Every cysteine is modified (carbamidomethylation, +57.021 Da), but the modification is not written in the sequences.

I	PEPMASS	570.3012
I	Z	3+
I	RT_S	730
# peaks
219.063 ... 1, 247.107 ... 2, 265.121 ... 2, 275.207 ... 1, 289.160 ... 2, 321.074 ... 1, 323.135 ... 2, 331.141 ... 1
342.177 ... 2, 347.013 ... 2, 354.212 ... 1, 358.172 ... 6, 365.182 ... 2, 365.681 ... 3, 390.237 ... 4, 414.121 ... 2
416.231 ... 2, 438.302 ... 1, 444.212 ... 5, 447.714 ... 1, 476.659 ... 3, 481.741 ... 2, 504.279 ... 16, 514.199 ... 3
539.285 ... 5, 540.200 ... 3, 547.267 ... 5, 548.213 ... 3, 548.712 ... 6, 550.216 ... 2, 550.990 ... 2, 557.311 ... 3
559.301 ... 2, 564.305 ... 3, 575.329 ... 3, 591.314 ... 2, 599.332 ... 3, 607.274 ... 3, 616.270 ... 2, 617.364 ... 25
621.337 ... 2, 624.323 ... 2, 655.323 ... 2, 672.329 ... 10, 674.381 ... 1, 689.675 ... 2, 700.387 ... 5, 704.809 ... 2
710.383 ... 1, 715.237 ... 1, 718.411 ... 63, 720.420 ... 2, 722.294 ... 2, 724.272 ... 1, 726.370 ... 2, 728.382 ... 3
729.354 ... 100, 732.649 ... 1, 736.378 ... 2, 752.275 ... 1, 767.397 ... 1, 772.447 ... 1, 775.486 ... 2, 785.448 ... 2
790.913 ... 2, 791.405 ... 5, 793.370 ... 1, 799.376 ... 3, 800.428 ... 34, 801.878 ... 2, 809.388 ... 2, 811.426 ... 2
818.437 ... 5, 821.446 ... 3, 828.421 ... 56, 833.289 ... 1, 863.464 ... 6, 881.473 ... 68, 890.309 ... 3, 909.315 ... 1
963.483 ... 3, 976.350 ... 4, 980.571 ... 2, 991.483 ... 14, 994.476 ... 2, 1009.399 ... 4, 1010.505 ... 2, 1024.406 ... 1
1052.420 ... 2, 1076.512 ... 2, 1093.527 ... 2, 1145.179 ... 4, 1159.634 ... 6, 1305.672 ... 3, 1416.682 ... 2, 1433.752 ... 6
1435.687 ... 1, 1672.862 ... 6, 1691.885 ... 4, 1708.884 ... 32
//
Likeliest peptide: LRTEGDGVYTLNDKK
Reliability: almost certain
Elemental formula: C73H121N21O26
Monoisotopic mass: 1707.8792 Da
Matched intensity: 71%
Bond coverage: 9 of 14
Stretches of unproven order: L1-G5
Peak assignments:
247.107  YT-H2O internal
265.121  YT internal
275.207  y(2)
354.212  b(3)-NH3
358.172  NDK internal
365.182  b(7)²⁺
390.237  y(3)
444.212  TLND internal
504.279  y(4)
539.285  b(5)-H2O
557.311  b(5)
564.305  parent-H2O³⁺
617.364  y(5)
672.329  b(6)
718.411  y(6)
729.354  b(7)
800.428  a(8)
828.421  b(8)
863.464  y(7)-H2O
881.473  y(7)
991.483  b(9)
1416.682  b(13)-H2O
1708.884  parent

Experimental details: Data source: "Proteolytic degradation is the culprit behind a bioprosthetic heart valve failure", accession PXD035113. Taxon: Homo sapiens. For digestion, trypsin was used. These spectra were measured on maXis.